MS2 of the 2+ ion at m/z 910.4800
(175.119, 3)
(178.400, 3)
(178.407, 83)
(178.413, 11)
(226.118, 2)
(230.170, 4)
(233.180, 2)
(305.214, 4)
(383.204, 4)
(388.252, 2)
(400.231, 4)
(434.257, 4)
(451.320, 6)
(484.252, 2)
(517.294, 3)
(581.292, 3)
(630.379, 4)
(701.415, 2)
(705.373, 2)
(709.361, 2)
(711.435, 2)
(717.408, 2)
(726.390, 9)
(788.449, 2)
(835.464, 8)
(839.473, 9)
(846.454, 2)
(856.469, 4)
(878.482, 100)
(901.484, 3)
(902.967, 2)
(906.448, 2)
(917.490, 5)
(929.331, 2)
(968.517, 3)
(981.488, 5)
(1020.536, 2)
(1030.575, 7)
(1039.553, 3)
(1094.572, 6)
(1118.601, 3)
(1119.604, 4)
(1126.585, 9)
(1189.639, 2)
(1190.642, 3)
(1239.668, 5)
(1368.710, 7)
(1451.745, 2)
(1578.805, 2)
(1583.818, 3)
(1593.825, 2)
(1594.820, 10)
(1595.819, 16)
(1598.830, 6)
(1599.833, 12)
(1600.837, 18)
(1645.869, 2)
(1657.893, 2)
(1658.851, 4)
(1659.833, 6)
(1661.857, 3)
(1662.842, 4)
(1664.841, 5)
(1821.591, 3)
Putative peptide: [+304.2071]-M[+15.9949]EISAELPQTPQR
How sure: 99%
Mods: a TMTpro tag on the N-terminus and oxidation on M1; Formula: C71[13C]7H131N19[15N]2O26S; Calculated monoisotopic mass: 1818.9470 Da; Matched intensity: 45%; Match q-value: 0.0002; Source protein: E3 ubiquitin-protein ligase UBR1 (UBR1, Q8IWV7); Protein's organism: Homo sapiens; Precursor neutral mass: 1818.945 Da
Matched peaks: {"175.12": "y1", "305.21": "intact tag", "383.20": "y3-NH3", "400.23": "y3", "484.25": "y4-NH3", "517.29": "b2-CH4SO", "581.29": "b2", "630.38": "b3-CH4SO", "709.36": "y6-NH3", "717.41": "b4-CH4SO", "726.39": "y6", "788.45": "b5-CH4SO", "839.47": "y7", "878.48": "p-CH4SO++", "901.48": "p-H2O++", "917.49": "b6-CH4SO", "968.52": "y8", "981.49": "b6", "1030.58": "b7-CH4SO", "1039.55": "y9", "1094.57": "b7", "1126.59": "y10", "1239.67": "y11", "1368.71": "y12"}

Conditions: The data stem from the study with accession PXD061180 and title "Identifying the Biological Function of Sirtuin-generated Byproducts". Sample: Homo sapiens. Recorded for this sample: strain: HCT116; material: cell lysate; extract: soluble fraction after 48-58 °C heat gradient; multiplexed treatments: water control, O-acetyl-ADP-ribose, ADP-ribose, nicotinamide, NAD, AMP (1 mM each). Enzymatic digestion was performed using trypsin. The measurements used Orbitrap Fusion Lumos as the mass spectrometer and HCD for fragmentation.